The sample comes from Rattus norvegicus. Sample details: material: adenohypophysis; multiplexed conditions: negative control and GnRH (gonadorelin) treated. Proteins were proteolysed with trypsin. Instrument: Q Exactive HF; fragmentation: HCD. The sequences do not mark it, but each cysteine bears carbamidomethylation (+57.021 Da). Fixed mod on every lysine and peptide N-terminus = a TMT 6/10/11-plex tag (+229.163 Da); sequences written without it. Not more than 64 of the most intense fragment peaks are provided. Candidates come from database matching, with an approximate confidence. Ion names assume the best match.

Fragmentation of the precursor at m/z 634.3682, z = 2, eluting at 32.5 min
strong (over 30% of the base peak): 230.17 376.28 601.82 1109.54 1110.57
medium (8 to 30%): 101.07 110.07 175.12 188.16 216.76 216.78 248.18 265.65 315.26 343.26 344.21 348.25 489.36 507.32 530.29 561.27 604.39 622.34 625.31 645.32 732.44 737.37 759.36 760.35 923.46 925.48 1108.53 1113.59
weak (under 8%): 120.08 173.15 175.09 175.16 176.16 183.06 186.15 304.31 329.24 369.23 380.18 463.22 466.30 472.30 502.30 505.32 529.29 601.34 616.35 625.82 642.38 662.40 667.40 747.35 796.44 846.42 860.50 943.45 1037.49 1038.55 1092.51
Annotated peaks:
376.28,y1 +K
667.40,y4 +GSF
796.44,y5 +E
925.48,y6 +E
343.26,b1 +L
472.30,b2 +E
601.34,b3 +E
315.26,a1
120.08,immonium F
230.17,intact tag
Possible peptides:
- LEEGSFK (prob. 0.95)
PTMs: only the fixed ones | Elemental formula: C52[13C]8H96N10[15N]2O17 | Monoisotopic mass: 1266.7225 Da | Precursor error: -0.6 ppm | Matched intensity: 27% | Bond coverage: 4 of 6 | Species: Rattus norvegicus